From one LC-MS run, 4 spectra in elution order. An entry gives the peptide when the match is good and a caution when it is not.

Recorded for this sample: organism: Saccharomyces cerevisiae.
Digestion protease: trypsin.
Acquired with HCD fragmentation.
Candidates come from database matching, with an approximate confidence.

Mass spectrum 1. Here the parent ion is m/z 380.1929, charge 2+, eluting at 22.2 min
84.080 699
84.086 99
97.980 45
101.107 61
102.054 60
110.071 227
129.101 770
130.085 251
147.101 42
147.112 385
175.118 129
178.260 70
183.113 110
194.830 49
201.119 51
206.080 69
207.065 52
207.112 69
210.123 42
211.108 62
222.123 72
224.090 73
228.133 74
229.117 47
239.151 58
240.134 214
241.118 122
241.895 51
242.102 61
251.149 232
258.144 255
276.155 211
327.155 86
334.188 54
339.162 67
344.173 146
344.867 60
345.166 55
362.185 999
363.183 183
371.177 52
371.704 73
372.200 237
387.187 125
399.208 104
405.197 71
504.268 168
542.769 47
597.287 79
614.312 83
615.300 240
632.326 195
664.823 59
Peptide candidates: unassigned

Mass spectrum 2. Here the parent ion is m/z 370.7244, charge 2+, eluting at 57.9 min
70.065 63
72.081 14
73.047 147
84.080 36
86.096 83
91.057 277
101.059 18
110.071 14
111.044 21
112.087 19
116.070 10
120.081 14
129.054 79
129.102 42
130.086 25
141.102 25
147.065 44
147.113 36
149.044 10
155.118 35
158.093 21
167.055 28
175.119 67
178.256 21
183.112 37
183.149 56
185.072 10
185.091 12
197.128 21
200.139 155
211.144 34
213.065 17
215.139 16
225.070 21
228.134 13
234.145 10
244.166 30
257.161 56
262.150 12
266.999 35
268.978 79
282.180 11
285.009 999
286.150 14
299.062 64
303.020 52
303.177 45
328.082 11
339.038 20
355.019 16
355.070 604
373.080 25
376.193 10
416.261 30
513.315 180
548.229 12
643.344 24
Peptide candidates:
#1 NIPIAGR, 0.45
#2 other, 0.55
Marked peaks:
70.065 P immonium
86.096 L/I immonium
112.087 R-NH3 immonium
158.093 y(1)-NH3
175.119 y(1)
200.139 a(2)
228.134 b(2)
257.161 y(5)²⁺
286.150 y(3)-NH3
303.177 y(3)
416.261 y(4)
513.315 y(5)

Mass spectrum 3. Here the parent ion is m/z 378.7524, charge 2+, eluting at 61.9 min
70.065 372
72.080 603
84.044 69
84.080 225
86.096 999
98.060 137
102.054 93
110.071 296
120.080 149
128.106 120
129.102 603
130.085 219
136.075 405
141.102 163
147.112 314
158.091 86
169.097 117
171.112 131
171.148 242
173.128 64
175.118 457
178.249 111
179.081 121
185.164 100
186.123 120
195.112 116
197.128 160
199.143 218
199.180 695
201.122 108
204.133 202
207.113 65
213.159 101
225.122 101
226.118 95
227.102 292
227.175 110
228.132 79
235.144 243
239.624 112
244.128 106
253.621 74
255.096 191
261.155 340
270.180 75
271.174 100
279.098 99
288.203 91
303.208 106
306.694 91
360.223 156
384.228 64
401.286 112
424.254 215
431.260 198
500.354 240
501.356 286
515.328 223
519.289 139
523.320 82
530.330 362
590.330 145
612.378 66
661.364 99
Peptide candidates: none found

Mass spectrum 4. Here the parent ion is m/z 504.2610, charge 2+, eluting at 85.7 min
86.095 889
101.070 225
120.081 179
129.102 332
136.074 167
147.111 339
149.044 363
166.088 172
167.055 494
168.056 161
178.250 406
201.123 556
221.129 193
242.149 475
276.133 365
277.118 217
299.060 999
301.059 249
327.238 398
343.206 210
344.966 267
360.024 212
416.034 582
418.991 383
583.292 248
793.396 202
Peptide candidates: not identified